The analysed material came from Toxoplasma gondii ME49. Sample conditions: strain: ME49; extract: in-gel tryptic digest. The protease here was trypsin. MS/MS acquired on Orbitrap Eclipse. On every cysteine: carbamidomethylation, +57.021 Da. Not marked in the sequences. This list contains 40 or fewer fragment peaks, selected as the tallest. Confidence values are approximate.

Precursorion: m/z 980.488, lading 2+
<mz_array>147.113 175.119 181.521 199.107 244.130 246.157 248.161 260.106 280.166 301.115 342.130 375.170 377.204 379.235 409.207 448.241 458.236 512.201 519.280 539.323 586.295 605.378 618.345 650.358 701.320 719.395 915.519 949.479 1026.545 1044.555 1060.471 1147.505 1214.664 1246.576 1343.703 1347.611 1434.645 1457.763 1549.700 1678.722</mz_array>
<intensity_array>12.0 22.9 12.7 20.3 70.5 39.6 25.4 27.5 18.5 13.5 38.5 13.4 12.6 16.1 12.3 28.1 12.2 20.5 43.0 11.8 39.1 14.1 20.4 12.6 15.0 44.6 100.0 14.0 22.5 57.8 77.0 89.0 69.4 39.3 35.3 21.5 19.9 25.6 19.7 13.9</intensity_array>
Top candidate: SGVMQNEGIEPVTVAAETK (99%)
Chemical formula: C82H138N22O31S; Intensity explained: 52%; Bonds covered: 14 of 18; Protein's organism: Toxoplasma gondii; Measured neutral mass: 1958.961 Da; Order not fixed by the main ion series: S1-V3, G8-I9, P11-V12
Matched peaks:
915.519 y9
244.130 b3
1214.664 y12
1044.555 y10
719.395 y7
519.280 y5
1343.703 y13
448.241 y4
260.106 int(MQ)
1457.763 y14
248.161 y2
1026.545 y10-H2O
618.345 y6
301.115 int(NEG)
375.170 b4
377.204 y3
147.113 y1
539.323 int(PVTVAA)